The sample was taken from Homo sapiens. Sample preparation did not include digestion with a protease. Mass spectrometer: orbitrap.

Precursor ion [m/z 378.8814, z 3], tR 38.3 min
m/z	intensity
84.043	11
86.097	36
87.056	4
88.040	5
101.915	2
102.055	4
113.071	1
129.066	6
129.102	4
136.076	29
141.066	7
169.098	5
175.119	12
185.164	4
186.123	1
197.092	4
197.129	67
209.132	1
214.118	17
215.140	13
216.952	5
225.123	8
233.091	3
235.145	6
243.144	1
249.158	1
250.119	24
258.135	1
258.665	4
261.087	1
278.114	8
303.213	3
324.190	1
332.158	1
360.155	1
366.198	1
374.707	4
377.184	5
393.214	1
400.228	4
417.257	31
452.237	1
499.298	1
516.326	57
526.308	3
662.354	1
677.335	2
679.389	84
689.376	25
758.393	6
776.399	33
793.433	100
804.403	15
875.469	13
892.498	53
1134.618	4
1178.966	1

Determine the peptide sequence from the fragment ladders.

For precursor m/z 378.8814 and charge 3+: neutral mass 1133.622 Da.

The y-ion series, read from the C-terminus, with a start of 19.018 (water plus a proton):
y1 175.119: +156.101 = R
y2 303.213: +128.094 = K
y3 417.257: +114.044 = N
y4 516.326: +99.069 = V
y5 679.389: +163.063 = Y
y6 793.433: +114.044 = N
y7 892.498: +99.065 = V
What is left from the last y ion to MH+: 242.13 = perhaps E + L/I, or K + N (order unknown)

The steps fix (242.13 Da)VNYVNKR, where a mass stands for residues that they leave open.

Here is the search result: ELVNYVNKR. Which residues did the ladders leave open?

242.13 = EL (calculated 242.127)
Calculated mass 1133.619 Da; observed 1133.622 Da.

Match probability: 99%
Ion assignments:
* 86.097 = immonium L/I
* 87.056 = immonium N
* 102.055 = a1
* 136.076 = immonium Y
* 175.119 = y1
* 186.123 = VN-CO internal
* 209.132 = y3++
* 214.118 = VN internal
* 215.140 = a2
* 225.123 = b2-H2O
* 243.144 = NK internal
* 250.119 = NY-CO internal
* 258.665 = y4++
* 278.114 = NY internal
* 303.213 = y2
* 324.190 = b3-H2O
* 377.184 = VNY internal
* 400.228 = y3-NH3
* 417.257 = y3
* 499.298 = y4-NH3
* 516.326 = y4
* 679.389 = y5
* 776.399 = y6-NH3
* 793.433 = y6
* 875.469 = y7-NH3
* 892.498 = y7